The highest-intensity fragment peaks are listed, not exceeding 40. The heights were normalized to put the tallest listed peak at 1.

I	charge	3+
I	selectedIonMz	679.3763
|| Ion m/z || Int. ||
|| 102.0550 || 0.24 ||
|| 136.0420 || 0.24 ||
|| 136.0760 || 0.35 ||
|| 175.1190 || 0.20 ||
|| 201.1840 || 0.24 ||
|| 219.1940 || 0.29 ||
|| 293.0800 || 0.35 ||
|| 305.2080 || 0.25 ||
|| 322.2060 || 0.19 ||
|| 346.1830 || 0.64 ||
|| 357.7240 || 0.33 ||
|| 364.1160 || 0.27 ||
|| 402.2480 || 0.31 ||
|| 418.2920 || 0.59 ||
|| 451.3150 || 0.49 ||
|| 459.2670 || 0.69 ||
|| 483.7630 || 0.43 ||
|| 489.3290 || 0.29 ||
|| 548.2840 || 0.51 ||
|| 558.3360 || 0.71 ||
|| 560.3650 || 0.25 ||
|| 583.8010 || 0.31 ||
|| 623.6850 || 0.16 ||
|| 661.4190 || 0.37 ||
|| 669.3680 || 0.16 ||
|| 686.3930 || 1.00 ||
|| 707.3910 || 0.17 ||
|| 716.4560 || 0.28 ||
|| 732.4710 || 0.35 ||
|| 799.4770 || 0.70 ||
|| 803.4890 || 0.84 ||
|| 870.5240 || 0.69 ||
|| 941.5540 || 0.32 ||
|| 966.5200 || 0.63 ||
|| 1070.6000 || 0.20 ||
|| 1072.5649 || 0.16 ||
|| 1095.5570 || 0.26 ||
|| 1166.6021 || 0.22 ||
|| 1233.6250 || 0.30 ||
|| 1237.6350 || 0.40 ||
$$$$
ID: [iTRAQ8plex]-IAATAAM[Dioxidation]EAALQVIGNR
Confidence: probable, 90%
Molecular formula: C79[13C]7H150N25[15N]O28S
Calculated mass: 2035.1039 Da
Precursor mass error: +1.6 ppm
Cleavages seen: 14 of 16
Protein match: ABC transporter domain-containing protein (PHATRDRAFT_27838, B7G0T6)
Position in protein: 172-188
Protein's organism: Phaeodactylum tricornutum
Precursor neutral mass: 2035.107 Da
Residues whose order the peaks leave open: G15-N16
Assigned peaks:
175.1190: y1
346.1830: y3
459.2670: y4
558.3360: y5
686.3930: y6
799.4770: y7
870.5240: y8
941.5540: y9
1070.6000: y10
1233.6250: y11
418.2920: b1
489.3290: b2
560.3650: b3
661.4190: b4
803.4890: b6
966.5200: b7
1095.5570: b8
1166.6021: b9
1237.6350: b10
669.3680: y6-NH3
293.0800: internal M[Dioxidation]E
364.1160: internal AM[Dioxidation]E
102.0550: immonium E

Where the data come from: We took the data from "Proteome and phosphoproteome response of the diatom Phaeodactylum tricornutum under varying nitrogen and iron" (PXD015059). The sample was obtained from Phaeodactylum tricornutum. The sample: material: cells. Enzymatic digestion was performed using trypsin. Acquisition instrument: LTQ Orbitrap Velos.